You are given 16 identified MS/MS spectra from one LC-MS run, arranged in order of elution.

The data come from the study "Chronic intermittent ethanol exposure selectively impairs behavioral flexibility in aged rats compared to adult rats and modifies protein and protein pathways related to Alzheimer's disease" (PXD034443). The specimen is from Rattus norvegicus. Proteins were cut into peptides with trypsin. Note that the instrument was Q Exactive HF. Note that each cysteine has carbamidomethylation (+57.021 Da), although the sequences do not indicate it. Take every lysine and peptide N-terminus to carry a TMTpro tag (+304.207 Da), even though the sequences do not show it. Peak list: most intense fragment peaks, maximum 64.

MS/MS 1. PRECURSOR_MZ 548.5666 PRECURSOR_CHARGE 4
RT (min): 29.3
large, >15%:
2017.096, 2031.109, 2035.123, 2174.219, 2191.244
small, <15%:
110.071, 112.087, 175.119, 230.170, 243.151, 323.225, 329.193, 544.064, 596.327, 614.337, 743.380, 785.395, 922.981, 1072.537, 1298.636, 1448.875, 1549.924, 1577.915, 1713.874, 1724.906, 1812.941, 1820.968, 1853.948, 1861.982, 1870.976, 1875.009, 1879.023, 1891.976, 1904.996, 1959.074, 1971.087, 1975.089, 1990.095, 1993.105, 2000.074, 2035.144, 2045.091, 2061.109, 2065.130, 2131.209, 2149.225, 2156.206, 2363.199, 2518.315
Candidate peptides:
#1 KRPESLEEERPGR - 0.99
Labelled peaks:
imm R-NH3 112.087
y1 175.119
y4^2 243.151
y3 329.193
prec-H2O^4 544.064
y5-H2O 596.327
y5 614.337
y6 743.380
y9 1072.537
y11 1298.636
b7 1448.875
a8 1549.924
b8 1577.915
prec 2191.244

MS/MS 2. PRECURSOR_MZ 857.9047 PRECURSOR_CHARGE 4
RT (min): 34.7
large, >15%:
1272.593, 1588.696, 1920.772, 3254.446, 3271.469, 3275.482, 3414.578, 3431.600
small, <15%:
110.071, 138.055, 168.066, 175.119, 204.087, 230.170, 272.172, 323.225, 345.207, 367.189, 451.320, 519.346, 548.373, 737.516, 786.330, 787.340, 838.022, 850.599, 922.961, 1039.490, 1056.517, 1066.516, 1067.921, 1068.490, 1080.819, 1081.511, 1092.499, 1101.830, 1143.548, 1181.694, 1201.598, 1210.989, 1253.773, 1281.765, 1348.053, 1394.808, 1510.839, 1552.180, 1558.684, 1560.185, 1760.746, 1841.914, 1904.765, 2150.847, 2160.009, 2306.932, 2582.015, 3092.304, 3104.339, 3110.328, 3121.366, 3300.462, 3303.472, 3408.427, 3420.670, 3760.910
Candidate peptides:
#1 KLCNGVNDCGDNSDESPQQNCRPR - 0.90
Labelled peaks:
y1 175.119
y2 272.172
b1 737.516
b2 850.599
b5 1181.694
b7 1394.808
b11 1841.914

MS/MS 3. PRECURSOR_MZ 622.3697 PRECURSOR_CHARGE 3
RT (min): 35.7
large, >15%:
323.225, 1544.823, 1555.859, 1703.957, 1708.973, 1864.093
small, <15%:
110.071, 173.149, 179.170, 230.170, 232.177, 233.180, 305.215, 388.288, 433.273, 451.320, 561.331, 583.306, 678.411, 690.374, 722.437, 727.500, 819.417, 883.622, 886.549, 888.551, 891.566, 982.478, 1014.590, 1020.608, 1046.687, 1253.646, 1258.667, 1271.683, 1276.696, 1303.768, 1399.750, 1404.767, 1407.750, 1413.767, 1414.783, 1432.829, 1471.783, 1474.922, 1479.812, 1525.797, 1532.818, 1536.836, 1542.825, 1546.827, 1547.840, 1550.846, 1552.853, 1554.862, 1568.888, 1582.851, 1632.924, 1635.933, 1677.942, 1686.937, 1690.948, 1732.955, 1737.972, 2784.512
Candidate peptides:
#1 QQEEYKK - 0.90
Labelled peaks:
intact tag 305.215
b1 433.273
y1 451.320
b2 561.331
b3 690.374
b4 819.417
y2 883.622
b5 982.478
y3 1046.687
b6 1414.783
y6 1432.829

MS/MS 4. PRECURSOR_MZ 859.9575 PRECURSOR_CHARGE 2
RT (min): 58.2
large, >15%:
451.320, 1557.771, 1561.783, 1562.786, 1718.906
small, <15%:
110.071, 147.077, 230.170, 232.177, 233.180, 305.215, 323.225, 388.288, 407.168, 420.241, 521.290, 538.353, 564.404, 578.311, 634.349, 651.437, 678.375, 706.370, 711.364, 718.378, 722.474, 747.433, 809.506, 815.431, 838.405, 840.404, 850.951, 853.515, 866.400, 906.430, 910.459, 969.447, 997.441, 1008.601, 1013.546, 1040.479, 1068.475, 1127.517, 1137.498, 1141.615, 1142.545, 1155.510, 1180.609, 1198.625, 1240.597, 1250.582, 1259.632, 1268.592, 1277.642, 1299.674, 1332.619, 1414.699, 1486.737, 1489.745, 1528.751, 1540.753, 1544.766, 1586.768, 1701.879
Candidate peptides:
#1 DTGQCMASLK - 0.99
Labelled peaks:
intact tag 305.215
b1 420.241
y1 451.320
b2 521.290
y2 564.404
b3 578.311
y3 651.437
a4 678.375
b4 706.370
y4 722.474
a5 838.405
prec-H2O^2 850.951
y5 853.515
b5 866.400
a6 969.447
b6 997.441
y6 1013.546
a7 1040.479
b7 1068.475
a8 1127.517
b8-H2O 1137.498
b8 1155.510
y8-H2O 1180.609
y8 1198.625
a9 1240.597
b9-H2O 1250.582
b9 1268.592
y9 1299.674
prec 1718.906

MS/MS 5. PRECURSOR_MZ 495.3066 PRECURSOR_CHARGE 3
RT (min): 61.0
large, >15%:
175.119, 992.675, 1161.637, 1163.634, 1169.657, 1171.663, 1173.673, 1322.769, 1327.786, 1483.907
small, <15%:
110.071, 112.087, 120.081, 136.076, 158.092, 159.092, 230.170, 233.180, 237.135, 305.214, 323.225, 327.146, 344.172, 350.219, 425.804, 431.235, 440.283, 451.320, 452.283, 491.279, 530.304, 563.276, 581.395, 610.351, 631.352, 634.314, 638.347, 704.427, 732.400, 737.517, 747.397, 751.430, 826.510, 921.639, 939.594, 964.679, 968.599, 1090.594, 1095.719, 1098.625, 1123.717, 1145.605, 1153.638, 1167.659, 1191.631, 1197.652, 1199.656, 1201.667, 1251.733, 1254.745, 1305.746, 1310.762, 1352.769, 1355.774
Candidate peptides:
#1 KIAAMWR - 0.90
Labelled peaks:
imm R-NH3 112.087
y1-NH3 158.092
imm W 159.092
y1 175.119
intact tag 305.214
y2-NH3 344.172
b2^2 425.804
y4 563.276
y5 634.314
b1 737.517
y6 747.397
b3 921.639
a4 964.679
b4 992.675
a5 1095.719
b5 1123.717
prec 1483.907

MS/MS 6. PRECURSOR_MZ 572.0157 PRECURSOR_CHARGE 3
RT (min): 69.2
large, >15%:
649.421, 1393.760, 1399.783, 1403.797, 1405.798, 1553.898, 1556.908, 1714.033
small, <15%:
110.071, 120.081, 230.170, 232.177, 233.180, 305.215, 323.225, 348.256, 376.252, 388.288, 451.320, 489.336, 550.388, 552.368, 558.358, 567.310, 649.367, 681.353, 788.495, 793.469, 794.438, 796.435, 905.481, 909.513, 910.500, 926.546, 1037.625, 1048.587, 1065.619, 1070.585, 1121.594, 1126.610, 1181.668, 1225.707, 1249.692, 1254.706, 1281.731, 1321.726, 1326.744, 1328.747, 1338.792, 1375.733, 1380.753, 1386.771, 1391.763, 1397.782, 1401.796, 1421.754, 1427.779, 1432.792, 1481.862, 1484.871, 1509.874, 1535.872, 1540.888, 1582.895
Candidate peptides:
#1 AICFLRPTK - 0.90
Labelled peaks:
imm F 120.081
intact tag 305.215
a1 348.256
b1 376.252
y1 451.320
b2 489.336
y2 552.368
b3 649.367
y3 649.421
y4-NH3 788.495
b4 796.435
b5 909.513
a6 1037.625
b6-NH3 1048.587
b6 1065.619
y7 1225.707
y8 1338.792
prec 1714.033

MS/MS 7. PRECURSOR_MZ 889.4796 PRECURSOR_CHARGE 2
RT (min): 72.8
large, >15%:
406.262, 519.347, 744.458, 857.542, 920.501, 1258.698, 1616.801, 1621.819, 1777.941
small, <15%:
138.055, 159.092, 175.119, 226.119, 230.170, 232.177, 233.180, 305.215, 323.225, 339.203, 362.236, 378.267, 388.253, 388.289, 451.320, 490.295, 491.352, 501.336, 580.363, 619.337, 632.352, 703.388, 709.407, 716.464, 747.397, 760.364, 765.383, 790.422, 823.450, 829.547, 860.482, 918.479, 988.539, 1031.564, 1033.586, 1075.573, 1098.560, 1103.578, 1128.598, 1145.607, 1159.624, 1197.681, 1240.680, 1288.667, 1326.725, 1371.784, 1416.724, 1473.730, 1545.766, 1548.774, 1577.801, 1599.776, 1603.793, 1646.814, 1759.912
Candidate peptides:
#1 GQEQLQSAWTGLR - 0.90
Labelled peaks:
imm W 159.092
y1 175.119
intact tag 305.215
b1 362.236
b2 490.295
b3 619.337
y5 632.352
y6 703.388
b4 747.397
y7 790.422
b5 860.482
y8 918.479
b6 988.539
y9 1031.564
b7 1075.573
b8-H2O 1128.598
y10 1159.624
y11 1288.667
y12 1416.724
b11-NH3 1473.730
Another precursor seems to contribute: TLPQLPNEEK [z=2] - y1 451.320, b2 519.347, y2 580.363, y3 709.407, b4 744.458, y4 823.450, b5 857.542, y5 920.501, y6 1033.586, b8 1197.681, y8 1258.698, b9 1326.725, y9 1371.784

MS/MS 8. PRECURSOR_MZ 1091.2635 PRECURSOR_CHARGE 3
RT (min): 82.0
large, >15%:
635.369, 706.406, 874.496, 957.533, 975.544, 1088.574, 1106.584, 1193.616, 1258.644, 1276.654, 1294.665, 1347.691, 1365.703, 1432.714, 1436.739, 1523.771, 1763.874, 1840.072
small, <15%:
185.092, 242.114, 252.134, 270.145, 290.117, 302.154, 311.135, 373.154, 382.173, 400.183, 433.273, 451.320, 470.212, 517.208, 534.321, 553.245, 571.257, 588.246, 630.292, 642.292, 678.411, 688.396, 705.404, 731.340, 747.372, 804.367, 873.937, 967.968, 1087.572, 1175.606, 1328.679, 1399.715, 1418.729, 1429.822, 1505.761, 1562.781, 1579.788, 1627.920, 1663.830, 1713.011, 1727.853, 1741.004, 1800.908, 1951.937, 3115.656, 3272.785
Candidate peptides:
#1 TESVFKEPTLVPESSDTTTYK - 0.90
Labelled peaks:
y1 451.320
b7-H2O^2 706.406
b7 1429.822
y10 1432.714
b9 1627.920
a10 1713.011
b10 1741.004
b11 1840.072

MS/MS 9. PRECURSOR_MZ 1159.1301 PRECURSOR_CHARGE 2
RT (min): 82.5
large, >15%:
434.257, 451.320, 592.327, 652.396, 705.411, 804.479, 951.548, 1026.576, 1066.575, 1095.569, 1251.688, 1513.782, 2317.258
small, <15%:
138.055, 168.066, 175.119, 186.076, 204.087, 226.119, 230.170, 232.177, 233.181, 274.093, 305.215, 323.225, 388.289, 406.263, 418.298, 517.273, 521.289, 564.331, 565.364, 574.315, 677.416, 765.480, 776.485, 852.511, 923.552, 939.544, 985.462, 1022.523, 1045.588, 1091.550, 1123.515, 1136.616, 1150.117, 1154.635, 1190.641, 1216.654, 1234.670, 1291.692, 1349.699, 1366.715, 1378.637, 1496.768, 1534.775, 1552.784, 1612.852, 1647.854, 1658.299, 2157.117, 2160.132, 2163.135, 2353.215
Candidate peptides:
#1 ESALVFDPQSSSISNK - 0.99
Labelled peaks:
internal-PQ 226.119
intact tag 305.215
a1 406.263
b1 434.257
y1 451.320
b2 521.289
a3 564.331
y2 565.364
b3-H2O 574.315
b3 592.327
y3 652.396
a4 677.416
b4 705.411
y4 765.480
a5 776.485
b5 804.479
y5 852.511
a6 923.552
y6 939.544
b6 951.548
y7 1026.576
b7 1066.575
y8-H2O 1136.616
prec-H2O^2 1150.117
y8 1154.635
y9-NH3 1234.670
y9 1251.688
b9 1291.692
y10-NH3 1349.699
y10 1366.715
y11-NH3 1496.768
y11 1513.782
b12-H2O 1534.775
b12 1552.784
y12 1612.852
b13-H2O 1647.854
prec 2317.258

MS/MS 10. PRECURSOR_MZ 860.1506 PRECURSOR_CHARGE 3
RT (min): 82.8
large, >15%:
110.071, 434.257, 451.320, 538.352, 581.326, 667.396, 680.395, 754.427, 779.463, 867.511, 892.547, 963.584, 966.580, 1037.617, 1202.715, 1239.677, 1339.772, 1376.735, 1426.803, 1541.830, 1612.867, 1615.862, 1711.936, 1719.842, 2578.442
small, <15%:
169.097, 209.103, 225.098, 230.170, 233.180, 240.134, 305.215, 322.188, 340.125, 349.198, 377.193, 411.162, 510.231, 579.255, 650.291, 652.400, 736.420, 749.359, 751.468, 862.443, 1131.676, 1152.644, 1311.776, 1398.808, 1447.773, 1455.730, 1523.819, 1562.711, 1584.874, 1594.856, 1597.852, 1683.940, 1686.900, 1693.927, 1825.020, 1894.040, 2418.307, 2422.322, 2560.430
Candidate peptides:
#1 EFVVIAPAAHSDAVLSESK - 0.99
Labelled peaks:
imm H 110.071
internal-AP 169.097
internal-AH 209.103
internal-HS 225.098
internal-APA 240.134
intact tag 305.215
internal-HSD 340.125
internal-PAAH 377.193
internal-AHSD 411.162
b1 434.257
y1 451.320
y2 538.352
internal-PAAHSD 579.255
b2 581.326
a3 652.400
y3 667.396
b3 680.395
y4-H2O 736.420
a4 751.468
y4 754.427
b4 779.463
y5 867.511
b5 892.547
b6 963.584
y6 966.580
y7 1037.617
b8 1131.676
y8 1152.644
b9 1202.715
y9 1239.677
a10 1311.776
b10 1339.772
y10 1376.735
a11 1398.808
b11 1426.803
y11 1447.773
b12-H2O 1523.819
b12 1541.830
a13 1584.874
b13-H2O 1594.856
y13-H2O 1597.852
b13 1612.867
y13 1615.862
a14 1683.940
y14 1686.900
b14-H2O 1693.927
b14 1711.936
b15 1825.020
b16-H2O 1894.040
prec 2578.442

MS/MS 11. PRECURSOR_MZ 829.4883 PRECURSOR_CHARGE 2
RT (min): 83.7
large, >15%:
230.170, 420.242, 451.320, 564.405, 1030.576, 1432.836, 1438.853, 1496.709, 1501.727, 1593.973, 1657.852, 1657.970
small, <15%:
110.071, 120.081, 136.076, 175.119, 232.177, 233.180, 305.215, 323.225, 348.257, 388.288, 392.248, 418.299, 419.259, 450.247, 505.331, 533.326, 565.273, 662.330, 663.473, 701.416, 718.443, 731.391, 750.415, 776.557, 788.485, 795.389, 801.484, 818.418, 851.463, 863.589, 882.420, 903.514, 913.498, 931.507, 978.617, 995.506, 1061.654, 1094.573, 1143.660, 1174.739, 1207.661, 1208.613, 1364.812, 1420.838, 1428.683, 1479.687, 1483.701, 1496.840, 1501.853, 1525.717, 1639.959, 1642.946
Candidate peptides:
#1 DIM[Oxidation]DSLVLK - 0.99
Labelled peaks:
intact tag 305.215
a1 392.248
b1 420.242
y1 451.320
a2 505.331
b2 533.326
y2 564.405
y3 663.473
b4-CH4SO 731.391
y4 776.557
b4 795.389
b5-CH4SO 818.418
y5 863.589
b5 882.420
b6-CH4SO 931.507
y6 978.617
b6 995.506
b7-CH4SO 1030.576
y7-CH4SO 1061.654
b7 1094.573
b8-CH4SO 1143.660
y8-CH4SO 1174.739
b8 1207.661
prec 1657.970

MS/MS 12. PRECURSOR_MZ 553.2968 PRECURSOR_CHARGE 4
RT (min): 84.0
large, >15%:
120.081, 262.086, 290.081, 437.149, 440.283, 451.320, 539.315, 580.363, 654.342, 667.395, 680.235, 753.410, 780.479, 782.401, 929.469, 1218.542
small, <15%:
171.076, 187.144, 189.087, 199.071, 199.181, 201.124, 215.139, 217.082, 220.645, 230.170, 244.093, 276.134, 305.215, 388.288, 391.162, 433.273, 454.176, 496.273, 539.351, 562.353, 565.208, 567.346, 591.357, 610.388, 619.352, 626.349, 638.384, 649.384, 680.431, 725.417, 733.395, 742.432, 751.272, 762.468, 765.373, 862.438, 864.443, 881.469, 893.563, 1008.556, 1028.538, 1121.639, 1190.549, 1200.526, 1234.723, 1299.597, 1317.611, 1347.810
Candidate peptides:
#1 CEFQDAYVLLSEK - 0.99
Labelled peaks:
imm F 120.081
intact tag 305.215
internal-FQD 391.162
y1 451.320
y2-H2O 562.353
y2 580.363
y3-H2O 649.384
y3 667.395
y4-H2O 762.468
y4 780.479
y5 893.563
a7 1190.549
b7-H2O 1200.526
b7 1218.542
b8-H2O 1299.597
b8 1317.611

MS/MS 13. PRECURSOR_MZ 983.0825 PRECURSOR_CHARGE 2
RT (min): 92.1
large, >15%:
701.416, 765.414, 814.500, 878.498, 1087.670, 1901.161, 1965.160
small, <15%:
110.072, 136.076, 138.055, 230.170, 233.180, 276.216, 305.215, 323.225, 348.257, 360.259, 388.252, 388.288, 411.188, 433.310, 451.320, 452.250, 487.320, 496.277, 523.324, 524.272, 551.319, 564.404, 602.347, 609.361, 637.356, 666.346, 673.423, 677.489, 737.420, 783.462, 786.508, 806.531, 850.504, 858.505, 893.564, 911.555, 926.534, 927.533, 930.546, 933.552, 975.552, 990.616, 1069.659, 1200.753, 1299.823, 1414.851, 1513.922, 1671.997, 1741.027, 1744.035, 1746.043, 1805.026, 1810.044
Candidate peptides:
#1 M[Oxidation]VDVIPPSEILK - 0.99
Labelled peaks:
intact tag 305.215
internal-PPSE 411.188
y1-H2O 433.310
y1 451.320
b1 452.250
b2-CH4SO 487.320
a2 523.324
internal-PPSEI 524.272
b2 551.319
y2 564.404
b3-CH4SO 602.347
internal-PPSEIL 637.356
b3 666.346
y3 677.489
b4-CH4SO 701.416
a4 737.420
b4 765.414
y4 806.531
b5-CH4SO 814.500
a5 850.504
b5 878.498
y5 893.564
b6-CH4SO 911.555
b6 975.552
y6 990.616
y7-H2O 1069.659
y7 1087.670
y8 1200.753
y9 1299.823
y10 1414.851
y11 1513.922
prec 1965.160

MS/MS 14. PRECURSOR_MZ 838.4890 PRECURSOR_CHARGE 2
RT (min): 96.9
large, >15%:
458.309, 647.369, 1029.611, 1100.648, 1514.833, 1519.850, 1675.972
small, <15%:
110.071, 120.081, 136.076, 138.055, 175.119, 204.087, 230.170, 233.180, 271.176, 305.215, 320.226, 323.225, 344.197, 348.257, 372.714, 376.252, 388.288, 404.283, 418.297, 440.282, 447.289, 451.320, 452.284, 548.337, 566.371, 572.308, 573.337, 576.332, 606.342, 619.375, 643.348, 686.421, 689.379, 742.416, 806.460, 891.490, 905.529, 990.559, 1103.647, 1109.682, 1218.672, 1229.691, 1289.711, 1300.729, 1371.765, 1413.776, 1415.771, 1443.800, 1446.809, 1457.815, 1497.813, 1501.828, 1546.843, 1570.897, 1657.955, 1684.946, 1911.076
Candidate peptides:
#1 AAEAPFVIDAVIR - 0.99
Labelled peaks:
imm F 120.081
y1 175.119
y2-NH3 271.176
intact tag 305.215
internal-PFV 344.197
a1 348.257
b1 376.252
b2 447.289
y4 458.309
a3 548.337
internal-PFVID 572.308
y5 573.337
b3 576.332
y11-H2O^2 606.342
a4 619.375
internal-PFVIDA 643.348
b4 647.369
y6 686.421
b6 891.490
b7 990.559
y9 1029.611
y10 1100.648
b8 1103.647
b9 1218.672
y11 1229.691
b10 1289.711
y12 1300.729
prec 1675.972

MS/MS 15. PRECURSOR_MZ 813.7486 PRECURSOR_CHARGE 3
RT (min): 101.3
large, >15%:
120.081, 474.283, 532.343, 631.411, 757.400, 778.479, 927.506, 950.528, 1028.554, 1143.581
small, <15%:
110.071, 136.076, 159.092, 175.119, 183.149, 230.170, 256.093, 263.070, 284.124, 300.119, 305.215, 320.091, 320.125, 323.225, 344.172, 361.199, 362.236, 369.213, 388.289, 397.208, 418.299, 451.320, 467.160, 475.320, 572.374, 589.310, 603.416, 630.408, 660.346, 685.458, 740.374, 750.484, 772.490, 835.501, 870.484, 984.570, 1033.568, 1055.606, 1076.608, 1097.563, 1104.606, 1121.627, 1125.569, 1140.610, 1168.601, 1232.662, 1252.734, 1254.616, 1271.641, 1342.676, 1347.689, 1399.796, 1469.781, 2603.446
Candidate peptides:
#1 GIGVFGDM[Oxidation]AQDTGIPADIWR - 0.99
Labelled peaks:
imm F 120.081
imm W 159.092
y1 175.119
internal-DM[Oxidation] 263.070
internal-PAD 284.124
intact tag 305.215
internal-GDM[Oxidation] 320.091
internal-FGD 320.125
y2-NH3 344.172
y2 361.199
b1 362.236
internal-TGIP 369.213
internal-IPAD 397.208
internal-FGDM[Oxidation] 467.160
y3 474.283
b2 475.320
b3 532.343
y4 589.310
a4 603.416
b4 631.411
y5 660.346
y6-NH3 740.374
a5 750.484
y6 757.400
b5 778.479
b6 835.501
y7 870.484
y8 927.506
b7 950.528
y9 1028.554
b8-CH4SO 1033.568
b8 1097.563
b9-CH4SO 1104.606
y10-H2O 1125.569
a9 1140.610
y10 1143.581
b9 1168.601
b10-CH4SO 1232.662
y11-NH3 1254.616
y11 1271.641
y12 1342.676
b11-CH4SO 1347.689

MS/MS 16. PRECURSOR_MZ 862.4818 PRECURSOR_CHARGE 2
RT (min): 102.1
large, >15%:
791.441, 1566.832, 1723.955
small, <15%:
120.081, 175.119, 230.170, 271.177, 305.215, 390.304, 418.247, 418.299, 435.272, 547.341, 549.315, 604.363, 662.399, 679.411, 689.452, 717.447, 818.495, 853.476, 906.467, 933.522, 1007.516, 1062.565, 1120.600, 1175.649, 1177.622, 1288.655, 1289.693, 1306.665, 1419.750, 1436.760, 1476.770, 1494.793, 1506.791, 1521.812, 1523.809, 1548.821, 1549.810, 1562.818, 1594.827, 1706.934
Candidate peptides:
#1 LEGLTDEINFLR - 0.99
Labelled peaks:
imm F 120.081
y1 175.119
y2-NH3 271.177
intact tag 305.215
a1 390.304
y3-NH3 418.247
b1 418.299
y3 435.272
b2 547.341
y4 549.315
b3 604.363
y5 662.399
a4 689.452
b4 717.447
y6 791.441
b5 818.495
prec-H2O^2 853.476
y7 906.467
b6 933.522
y8 1007.516
b7 1062.565
y9 1120.600
b8 1175.649
y10 1177.622
y11-H2O 1288.655
b9 1289.693
y11 1306.665
b10 1436.760
prec 1723.955